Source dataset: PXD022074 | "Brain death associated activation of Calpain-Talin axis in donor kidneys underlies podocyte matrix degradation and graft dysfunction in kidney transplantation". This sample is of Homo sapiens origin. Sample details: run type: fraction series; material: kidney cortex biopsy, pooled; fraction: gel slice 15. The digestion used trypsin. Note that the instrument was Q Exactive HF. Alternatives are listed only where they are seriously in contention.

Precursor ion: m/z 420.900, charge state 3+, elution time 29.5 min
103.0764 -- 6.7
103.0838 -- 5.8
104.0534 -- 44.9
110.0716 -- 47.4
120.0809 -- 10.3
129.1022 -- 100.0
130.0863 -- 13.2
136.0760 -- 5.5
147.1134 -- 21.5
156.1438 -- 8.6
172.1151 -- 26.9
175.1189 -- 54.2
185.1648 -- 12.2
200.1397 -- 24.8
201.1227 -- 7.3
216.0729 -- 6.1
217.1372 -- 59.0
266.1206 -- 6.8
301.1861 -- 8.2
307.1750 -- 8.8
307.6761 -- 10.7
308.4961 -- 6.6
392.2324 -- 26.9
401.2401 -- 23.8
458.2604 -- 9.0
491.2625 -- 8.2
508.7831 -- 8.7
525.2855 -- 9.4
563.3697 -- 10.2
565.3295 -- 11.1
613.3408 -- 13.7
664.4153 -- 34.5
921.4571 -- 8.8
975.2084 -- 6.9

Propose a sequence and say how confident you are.
MLTNHTFIKR
Match confidence: high
Other contenders: -

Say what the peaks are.
104.0534 = immonium M | 110.0716 = immonium H | 120.0809 = immonium F | 175.1189 = y1 | 200.1397 = y3-NH3++ | 217.1372 = a2 | 392.2324 = y6-H2O++ | 401.2401 = y6++ | 458.2604 = y7++ | 508.7831 = y8++ | 563.3697 = y4 | 565.3295 = y9++ | 664.4153 = y5

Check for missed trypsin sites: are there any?
Yes; the enzyme missed 1, after K9.